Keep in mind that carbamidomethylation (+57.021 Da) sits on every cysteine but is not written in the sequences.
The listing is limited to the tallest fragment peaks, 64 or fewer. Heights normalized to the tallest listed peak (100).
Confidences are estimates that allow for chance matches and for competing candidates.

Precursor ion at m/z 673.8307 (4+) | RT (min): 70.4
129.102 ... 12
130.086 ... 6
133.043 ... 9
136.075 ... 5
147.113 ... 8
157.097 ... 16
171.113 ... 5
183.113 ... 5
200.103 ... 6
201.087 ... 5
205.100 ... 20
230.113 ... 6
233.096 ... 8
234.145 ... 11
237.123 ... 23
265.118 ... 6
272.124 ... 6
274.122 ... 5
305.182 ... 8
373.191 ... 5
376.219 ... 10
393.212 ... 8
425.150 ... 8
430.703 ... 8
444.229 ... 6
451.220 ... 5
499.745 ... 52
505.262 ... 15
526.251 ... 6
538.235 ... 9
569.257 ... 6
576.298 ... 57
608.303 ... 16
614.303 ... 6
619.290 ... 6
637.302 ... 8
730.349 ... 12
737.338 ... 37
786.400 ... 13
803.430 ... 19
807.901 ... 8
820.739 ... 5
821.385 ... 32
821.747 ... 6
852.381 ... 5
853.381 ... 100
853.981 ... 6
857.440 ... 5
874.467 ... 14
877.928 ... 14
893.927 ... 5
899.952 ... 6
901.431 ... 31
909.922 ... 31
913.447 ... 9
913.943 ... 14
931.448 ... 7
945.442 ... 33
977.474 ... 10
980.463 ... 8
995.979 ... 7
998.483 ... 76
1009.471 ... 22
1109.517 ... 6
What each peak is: [(147.11, "y1"), (234.15, "y2"), (305.18, "y3"), (376.22, "y4"), (505.26, "y5"), (576.30, "y6"), (803.43, "y8"), (874.47, "y9"), (820.74, "y24³⁺"), (233.10, "b2"), (608.30, "b12²⁺"), (730.35, "b14²⁺"), (853.38, "b16²⁺"), (569.26, "b16³⁺"), (909.92, "b17²⁺"), (945.44, "b18²⁺"), (1009.47, "b19²⁺"), (129.10, "y1-H2O"), (130.09, "y1-NH3"), (786.40, "y8-NH3"), (393.21, "y8-H2O²⁺"), (857.44, "y9-NH3"), (205.10, "a2"), (171.11, "internal VA"), (200.10, "internal AQ"), (201.09, "internal AE"), (230.11, "internal AAS"), (272.12, "internal AEA")]
Interpretation: TMGGGGRSRQVQPM(ox)MDLAQVAEAASK, very likely, 95%
Mods: oxidation on M14 | Formula: C108H186N36O38S3 | Precursor mass error: +1.7 ppm | Backbone bonds with an ion: 13 of 25 | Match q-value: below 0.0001 | From protein: Eukaryotic translation initiation factor 3 subunit F (LOC113506587, A0A7E5WWK3) | Protein positions: 170-195 | Neutral mass: 2691.294 Da | Order not fixed by the main ion series: T1-M2, G3-Q12, P13-M14, M15-D16

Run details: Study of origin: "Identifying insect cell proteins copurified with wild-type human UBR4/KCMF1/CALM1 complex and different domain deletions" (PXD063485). Biological source: Trichoplusia ni. Recorded for this sample: strain: High Five cells; material: purified recombinant human UBR4/KCMF1/CALM1 complex with copurified insect proteins; extract: HisTrap affinity and size-exclusion purification. Enzyme used for proteolysis: trypsin. Spectra from Orbitrap Exploris 480, fragmentation method HCD.